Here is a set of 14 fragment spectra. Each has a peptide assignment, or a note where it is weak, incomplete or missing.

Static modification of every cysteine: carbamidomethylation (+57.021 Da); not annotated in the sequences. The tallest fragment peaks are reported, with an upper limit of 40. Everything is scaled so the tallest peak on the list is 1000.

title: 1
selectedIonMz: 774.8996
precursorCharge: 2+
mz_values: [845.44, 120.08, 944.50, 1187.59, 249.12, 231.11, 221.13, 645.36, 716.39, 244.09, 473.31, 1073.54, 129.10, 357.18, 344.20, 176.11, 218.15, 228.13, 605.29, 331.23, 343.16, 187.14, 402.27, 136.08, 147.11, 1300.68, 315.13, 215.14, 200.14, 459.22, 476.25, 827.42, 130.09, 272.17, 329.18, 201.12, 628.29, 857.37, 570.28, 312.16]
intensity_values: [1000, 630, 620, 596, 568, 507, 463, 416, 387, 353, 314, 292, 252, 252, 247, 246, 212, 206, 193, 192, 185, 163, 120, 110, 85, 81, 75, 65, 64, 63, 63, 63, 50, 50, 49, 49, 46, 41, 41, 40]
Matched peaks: 147.11 is y1, 218.15 is y2, 331.23 is y3, 402.27 is y4, 473.31 is y5, 645.36 is y7, 716.39 is y8, 845.44 is y9, 944.50 is y10, 1073.54 is y11, 1187.59 is y12, 1300.68 is y13, 249.12 is b2, 476.25 is b4, 605.29 is b5, 129.10 is y1-H2O, 130.09 is y1-NH3, 200.14 is y2-H2O, 201.12 is y2-NH3, 827.42 is y9-H2O, 231.11 is b2-H2O, 344.20 is b3-H2O, 459.22 is b4-NH3, 221.13 is a2, 187.14 is TI-CO internal, 215.14 is TI internal, 228.13 is IN internal, 244.09 is NE internal, 315.13 is AGDA internal, 329.18 is TIN internal, 343.16 is NEV internal, 357.18 is INE internal, 120.08 is imm(F)
Top candidate: FTINEVEAGDAALAK
How sure: near certain, 99%
Backbone bonds with an ion: 12 of 14 | Organism: Nitrososphaera viennensis

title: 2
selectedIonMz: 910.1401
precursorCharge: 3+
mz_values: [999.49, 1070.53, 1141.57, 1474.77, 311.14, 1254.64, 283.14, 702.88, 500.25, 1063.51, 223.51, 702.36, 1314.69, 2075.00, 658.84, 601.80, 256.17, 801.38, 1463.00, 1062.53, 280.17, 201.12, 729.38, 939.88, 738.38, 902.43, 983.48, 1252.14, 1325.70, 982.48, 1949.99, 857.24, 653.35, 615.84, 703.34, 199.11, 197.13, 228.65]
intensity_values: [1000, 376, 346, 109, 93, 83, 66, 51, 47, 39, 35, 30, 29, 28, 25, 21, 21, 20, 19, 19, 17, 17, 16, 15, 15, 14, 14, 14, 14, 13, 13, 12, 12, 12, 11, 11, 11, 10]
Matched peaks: 801.38 is y6, 902.43 is y7, 999.49 is y8, 500.25 is y8²⁺, 1070.53 is y9, 1141.57 is y10, 1254.64 is y11, 1325.70 is y12, 311.14 is b2, 702.36 is b14²⁺, 1474.77 is b15, 982.48 is y8-NH3, 1314.69 is b13-H2O, 283.14 is a2, 199.11 is PT internal, 201.12 is LS internal, 256.17 is LAA internal, 983.48 is y8-NH3 iso1
Top candidate: YFVGGLLSHSASLAALAAPTVNSYYR
How sure: very likely, 90%
Backbone bonds with an ion: 8 of 25 | Organism: Nitrososphaera viennensis

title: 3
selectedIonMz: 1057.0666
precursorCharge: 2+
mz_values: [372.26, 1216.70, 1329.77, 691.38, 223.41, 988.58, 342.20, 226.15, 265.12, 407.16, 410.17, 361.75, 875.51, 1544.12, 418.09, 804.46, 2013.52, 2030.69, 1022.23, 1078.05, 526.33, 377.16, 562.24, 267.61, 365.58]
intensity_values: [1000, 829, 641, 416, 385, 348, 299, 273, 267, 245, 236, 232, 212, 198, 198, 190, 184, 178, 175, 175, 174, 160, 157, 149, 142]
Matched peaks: 372.26 is y3, 691.38 is y6, 804.46 is y7, 875.51 is y8, 988.58 is y9, 1216.70 is y11, 1329.77 is y12, 265.12 is b2, 410.17 is b3-H2O, 226.15 is PK internal, 342.20 is ILD internal, 407.16 is YEN internal
Top candidate: YTYENILDIIAIGFDPKK
How sure: very likely, 90%
Backbone bonds with an ion: 8 of 17 | Organism: Nitrososphaera viennensis

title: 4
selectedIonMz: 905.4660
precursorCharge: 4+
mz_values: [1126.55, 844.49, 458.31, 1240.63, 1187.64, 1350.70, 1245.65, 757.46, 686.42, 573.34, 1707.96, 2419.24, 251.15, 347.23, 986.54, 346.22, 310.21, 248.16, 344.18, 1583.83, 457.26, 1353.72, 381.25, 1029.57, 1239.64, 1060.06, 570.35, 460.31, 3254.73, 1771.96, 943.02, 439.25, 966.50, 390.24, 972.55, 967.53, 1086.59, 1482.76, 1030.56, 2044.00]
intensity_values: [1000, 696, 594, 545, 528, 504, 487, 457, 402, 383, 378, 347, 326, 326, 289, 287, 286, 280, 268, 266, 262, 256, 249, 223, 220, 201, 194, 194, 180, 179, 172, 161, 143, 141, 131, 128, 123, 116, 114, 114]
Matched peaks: 458.31 is y4, 573.34 is y5, 686.42 is y6, 757.46 is y7, 844.49 is y8, 972.55 is y9, 1029.57 is y10, 1187.64 is y12, 1350.70 is y13, 390.24 is b3, 310.21 is PVI internal, 381.25 is PVIA internal
Top candidate: LLYPVIAVNDAETKHDFDNIYGTGQSALDGIIR
How sure: very likely, 90%
Backbone bonds with an ion: 10 of 32 | Organism: Nitrososphaera viennensis

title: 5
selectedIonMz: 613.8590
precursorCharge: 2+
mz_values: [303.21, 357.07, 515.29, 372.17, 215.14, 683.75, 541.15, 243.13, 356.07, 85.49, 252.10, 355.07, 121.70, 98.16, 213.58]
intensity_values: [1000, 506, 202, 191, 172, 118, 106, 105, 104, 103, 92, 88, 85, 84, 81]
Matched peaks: 303.21 is y2, 515.29 is y4, 243.13 is b2, 372.17 is b3, 215.14 is a2
Top candidate: EIEIKVPDKR
How sure: very likely, 90%
Backbone bonds with an ion: 4 of 9 | Organism: Nitrososphaera viennensis

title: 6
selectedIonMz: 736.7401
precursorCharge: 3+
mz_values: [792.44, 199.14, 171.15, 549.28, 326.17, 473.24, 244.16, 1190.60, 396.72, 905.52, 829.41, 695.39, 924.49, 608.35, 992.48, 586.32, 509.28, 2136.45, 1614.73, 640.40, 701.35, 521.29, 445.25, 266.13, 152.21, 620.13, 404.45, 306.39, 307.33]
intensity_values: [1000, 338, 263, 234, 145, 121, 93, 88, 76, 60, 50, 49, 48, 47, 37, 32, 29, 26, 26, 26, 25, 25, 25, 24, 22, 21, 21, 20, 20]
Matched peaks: 244.16 is y2, 509.28 is y5, 608.35 is y6, 695.39 is y7, 792.44 is y8, 396.72 is y8²⁺, 905.52 is y9, 199.14 is b2, 1190.60 is b11, 171.15 is a2, 266.13 is AGH internal, 326.17 is PLD internal, 473.24 is PLDF internal, 549.28 is PSVAGH internal, 586.32 is PLDFI internal, 701.35 is PLDFID internal
Top candidate: VVYPLDFIDGAIIPSVAGHPK
How sure: very likely, 90%
Backbone bonds with an ion: 8 of 20 | Organism: Nitrososphaera viennensis

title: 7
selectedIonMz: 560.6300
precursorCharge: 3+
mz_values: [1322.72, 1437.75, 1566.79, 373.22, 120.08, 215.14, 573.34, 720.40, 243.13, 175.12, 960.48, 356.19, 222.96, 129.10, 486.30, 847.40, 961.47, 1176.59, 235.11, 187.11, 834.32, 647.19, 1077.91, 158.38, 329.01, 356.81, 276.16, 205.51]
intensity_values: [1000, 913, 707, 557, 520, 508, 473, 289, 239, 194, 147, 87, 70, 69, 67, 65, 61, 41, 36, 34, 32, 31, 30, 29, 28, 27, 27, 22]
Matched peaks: 175.12 is y1, 276.16 is y2, 373.22 is y3, 187.11 is y3²⁺, 486.30 is y4, 573.34 is y5, 720.40 is y6, 1322.72 is y11, 1437.75 is y12, 1566.79 is y13, 243.13 is b2, 847.40 is b7, 960.48 is b8, 356.19 is y3-NH3, 215.14 is a2, 235.11 is FS internal, 120.08 is imm(F)
Top candidate: IEDFREGLFSLPTR
How sure: near certain, 99%
Backbone bonds with an ion: 10 of 13 | Organism: Nitrososphaera viennensis

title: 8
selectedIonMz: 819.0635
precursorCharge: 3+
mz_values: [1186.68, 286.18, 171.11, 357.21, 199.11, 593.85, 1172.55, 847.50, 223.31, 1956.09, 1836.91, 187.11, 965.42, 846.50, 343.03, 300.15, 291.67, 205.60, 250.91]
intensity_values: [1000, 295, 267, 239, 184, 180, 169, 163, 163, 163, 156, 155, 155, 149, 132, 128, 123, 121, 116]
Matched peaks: 846.50 is y7, 1186.68 is y11, 593.85 is y11²⁺, 171.11 is b2, 300.15 is b3, 199.11 is PT internal
Top candidate: LGEM(+15.99)FWDWGMPTAASLIETRK
How sure: long shot, 30%
Other candidates: LGEMFWDWGM(+15.99)PTAASLIETRK (long shot, 30%)
The fragments leave the site open.

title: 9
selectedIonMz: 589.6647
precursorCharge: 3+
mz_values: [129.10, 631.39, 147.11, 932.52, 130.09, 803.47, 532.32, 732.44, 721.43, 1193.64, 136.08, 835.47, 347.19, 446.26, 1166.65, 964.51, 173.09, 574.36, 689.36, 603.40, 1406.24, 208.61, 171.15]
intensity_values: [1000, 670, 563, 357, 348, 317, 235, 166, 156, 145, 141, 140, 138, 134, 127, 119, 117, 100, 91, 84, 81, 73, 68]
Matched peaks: 147.11 is y1, 347.19 is y3, 446.26 is y4, 574.36 is y5, 721.43 is y6, 835.47 is y7, 964.51 is y8, 532.32 is b4, 631.39 is b5, 732.44 is b6, 803.47 is b7, 932.52 is b8, 1193.64 is b10, 129.10 is y1-H2O, 130.09 is y1-NH3, 208.61 is b3-NH3²⁺, 603.40 is a5, 173.09 is TA internal, 136.08 is imm(Y)
Top candidate: YRIVVTAENFKVAEK
How sure: near certain, 98%
Backbone bonds with an ion: 10 of 14 | Organism: Nitrososphaera viennensis

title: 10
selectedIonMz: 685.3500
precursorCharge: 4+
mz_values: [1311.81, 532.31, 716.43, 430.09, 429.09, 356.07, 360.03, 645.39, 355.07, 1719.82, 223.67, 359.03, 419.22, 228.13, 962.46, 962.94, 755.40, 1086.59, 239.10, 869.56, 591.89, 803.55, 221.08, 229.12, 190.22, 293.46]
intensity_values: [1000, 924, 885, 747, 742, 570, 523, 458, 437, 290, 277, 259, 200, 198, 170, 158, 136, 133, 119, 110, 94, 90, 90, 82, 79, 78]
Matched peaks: 419.22 is y4, 532.31 is y5, 645.39 is y6, 716.43 is y7, 755.40 is b7, 1719.82 is b14, 962.46 is b16²⁺, 228.13 is GVA internal
Top candidate: APTKDELLECYRNEFGVAILNSAK
How sure: very likely, 90%
Backbone bonds with an ion: 7 of 23 | Organism: Nitrososphaera viennensis

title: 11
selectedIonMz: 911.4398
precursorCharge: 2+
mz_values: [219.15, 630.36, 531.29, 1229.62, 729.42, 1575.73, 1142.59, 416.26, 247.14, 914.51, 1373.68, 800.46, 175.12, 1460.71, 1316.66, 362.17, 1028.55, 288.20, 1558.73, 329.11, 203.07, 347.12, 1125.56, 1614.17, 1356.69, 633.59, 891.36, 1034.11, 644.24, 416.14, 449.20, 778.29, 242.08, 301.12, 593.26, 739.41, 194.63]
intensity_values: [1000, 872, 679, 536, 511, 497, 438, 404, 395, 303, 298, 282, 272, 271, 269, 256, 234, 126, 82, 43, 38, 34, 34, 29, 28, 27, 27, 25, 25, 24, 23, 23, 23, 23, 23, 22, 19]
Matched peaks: 175.12 is y1, 288.20 is y2, 416.26 is y3, 531.29 is y4, 630.36 is y5, 729.42 is y6, 800.46 is y7, 914.51 is y8, 1028.55 is y9, 1142.59 is y10, 1229.62 is y11, 1316.66 is y12, 1373.68 is y13, 1460.71 is y14, 1575.73 is y15, 247.14 is b2, 362.17 is b3, 449.20 is b4, 593.26 is b6, 1125.56 is y10-NH3, 219.15 is a2, 203.07 is DS internal, 347.12 is DSGS internal
Top candidate: FVDSGSSNNNAVVDQLR
How sure: near certain, 99%
Backbone bonds with an ion: 15 of 16 | Organism: Nitrososphaera viennensis

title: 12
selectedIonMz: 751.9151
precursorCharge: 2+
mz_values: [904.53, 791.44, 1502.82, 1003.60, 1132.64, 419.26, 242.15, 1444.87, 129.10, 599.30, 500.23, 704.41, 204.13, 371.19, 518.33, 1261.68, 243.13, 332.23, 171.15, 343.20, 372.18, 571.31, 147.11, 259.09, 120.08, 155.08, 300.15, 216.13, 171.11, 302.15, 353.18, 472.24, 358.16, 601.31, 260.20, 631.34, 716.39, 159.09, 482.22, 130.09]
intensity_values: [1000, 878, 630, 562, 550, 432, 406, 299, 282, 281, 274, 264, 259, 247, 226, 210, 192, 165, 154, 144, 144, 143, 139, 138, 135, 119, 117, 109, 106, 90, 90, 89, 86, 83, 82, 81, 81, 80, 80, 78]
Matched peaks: 147.11 is y1, 204.13 is y2, 332.23 is y3, 419.26 is y4, 518.33 is y5, 704.41 is y6, 791.44 is y7, 904.53 is y8, 1003.60 is y9, 1132.64 is y10, 1261.68 is y11, 631.34 is y11²⁺, 716.39 is y13²⁺, 242.15 is b3, 371.19 is b4, 500.23 is b5, 599.30 is b6, 129.10 is y1-H2O, 130.09 is y1-NH3, 353.18 is b4-H2O, 482.22 is b5-H2O, 343.20 is a4, 472.24 is a5, 571.31 is a6, 1502.82 is p, 171.11 is GL internal, 216.13 is SK internal, 243.13 is LE internal, 259.09 is EE internal, 300.15 is GLE internal, 358.16 is EEV internal, 372.18 is LEE internal, 159.09 is imm(W)
Top candidate: AGLEEVISWVSKGK
How sure: near certain, 99%
Backbone bonds with an ion: 12 of 13 | Organism: Nitrososphaera viennensis

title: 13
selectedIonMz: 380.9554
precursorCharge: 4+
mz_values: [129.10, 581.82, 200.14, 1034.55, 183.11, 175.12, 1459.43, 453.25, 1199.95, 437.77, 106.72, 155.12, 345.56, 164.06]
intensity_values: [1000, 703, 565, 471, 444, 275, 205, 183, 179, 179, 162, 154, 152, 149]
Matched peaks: 175.12 is y1, 453.25 is y7²⁺, 1034.55 is y8, 581.82 is y9²⁺
Top candidate: MNLKEANELFRR
How sure: very likely, 90%
Backbone bonds with an ion: 4 of 11 | Organism: Nitrososphaera viennensis

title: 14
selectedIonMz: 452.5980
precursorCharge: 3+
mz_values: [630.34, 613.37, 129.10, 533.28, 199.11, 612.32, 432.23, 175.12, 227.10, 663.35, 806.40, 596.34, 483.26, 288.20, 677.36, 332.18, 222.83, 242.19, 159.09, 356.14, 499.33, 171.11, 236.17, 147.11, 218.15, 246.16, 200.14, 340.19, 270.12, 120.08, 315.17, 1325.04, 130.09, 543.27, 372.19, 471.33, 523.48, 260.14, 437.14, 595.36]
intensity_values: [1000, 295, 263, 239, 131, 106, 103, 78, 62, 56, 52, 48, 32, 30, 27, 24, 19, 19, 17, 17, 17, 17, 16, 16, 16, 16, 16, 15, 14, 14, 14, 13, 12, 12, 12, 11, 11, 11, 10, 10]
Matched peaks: 175.12 is y1, 246.16 is y2, 432.23 is y3, 533.28 is y4, 630.34 is y5, 242.19 is b2, 499.33 is b5, 613.37 is b6, 612.32 is y5-H2O, 595.36 is b6-H2O, 596.34 is b6-NH3, 471.33 is a5, 171.11 is PT-CO internal, 199.11 is PT internal, 315.17 is TVN internal, 372.19 is GTVN internal, 159.09 is imm(W)
Top candidate: IKGTVNIPTWAR
How sure: near certain, 99%
Backbone bonds with an ion: 8 of 11 | Organism: Nitrososphaera viennensis

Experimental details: Material from Nitrososphaera viennensis EN76 was analysed. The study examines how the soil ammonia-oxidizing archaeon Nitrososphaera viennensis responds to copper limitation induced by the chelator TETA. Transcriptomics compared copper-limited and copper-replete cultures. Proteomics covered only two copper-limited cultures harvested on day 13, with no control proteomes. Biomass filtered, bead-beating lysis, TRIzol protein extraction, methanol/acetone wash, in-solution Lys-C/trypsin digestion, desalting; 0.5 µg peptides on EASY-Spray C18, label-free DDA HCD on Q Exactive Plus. Enzymatic digestion was performed using trypsin. Instrument | Q Exactive Plus. Fragment peaks have been charge-reduced to 1+ wherever their charge could be determined.